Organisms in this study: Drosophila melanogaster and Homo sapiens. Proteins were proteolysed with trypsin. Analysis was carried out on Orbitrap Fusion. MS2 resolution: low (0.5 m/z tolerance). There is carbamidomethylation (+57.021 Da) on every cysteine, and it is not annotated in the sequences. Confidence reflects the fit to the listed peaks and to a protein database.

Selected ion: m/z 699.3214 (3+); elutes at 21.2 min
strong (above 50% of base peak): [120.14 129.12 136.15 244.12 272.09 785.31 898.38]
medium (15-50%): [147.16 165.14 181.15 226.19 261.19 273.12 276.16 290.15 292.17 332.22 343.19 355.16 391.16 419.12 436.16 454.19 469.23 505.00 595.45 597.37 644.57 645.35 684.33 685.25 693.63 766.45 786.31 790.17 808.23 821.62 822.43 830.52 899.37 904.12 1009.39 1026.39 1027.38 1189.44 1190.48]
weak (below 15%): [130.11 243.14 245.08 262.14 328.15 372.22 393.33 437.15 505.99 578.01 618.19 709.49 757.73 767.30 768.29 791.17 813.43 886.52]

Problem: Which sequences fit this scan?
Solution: ECFQNEVYQLTSQHANK
Match probability: 99%

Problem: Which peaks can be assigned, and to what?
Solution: 120.14 F immonium; 785.31 y7+; 129.12 y1-H2O+; 272.09 b2-H2O+; 136.15 Y immonium; 898.38 y8+; 684.33 y6+; 290.15 b2+; 469.23 y4+; 786.31 y7+ iso1; 766.45 y13++; 904.12 y15++; 899.37 y8+ iso1; 147.16 y1+; 595.45 y10++; 1026.39 y9+; 1189.44 y10+; 1190.48 y10+ iso1; 332.22 y3+; 1027.38 y9+ iso1; 261.19 y2+; 790.17 b6-H2O+; 419.12 b3-H2O+; 693.63 parent-H2O+++; 830.52 y14++; 808.23 b6+; 597.37 y5+; 685.25 y6+ iso1; 709.49 y12++; 791.17 b6-H2O+ iso1; 393.33 y7++; 243.14 y2-H2O+

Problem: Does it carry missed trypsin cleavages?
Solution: Missed sites: 0.

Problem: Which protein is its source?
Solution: Exosome complex exonuclease RRP44 (Dis3-RA, I1WYH0, Drosophila melanogaster), residues 61 to 77 (other genes whose proteins hold it: 1).

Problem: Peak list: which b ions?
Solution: b2 and b6.

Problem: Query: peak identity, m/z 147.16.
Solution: The peak at m/z 147.16 comes from y1+, that is, the last residue (K), charge 1+.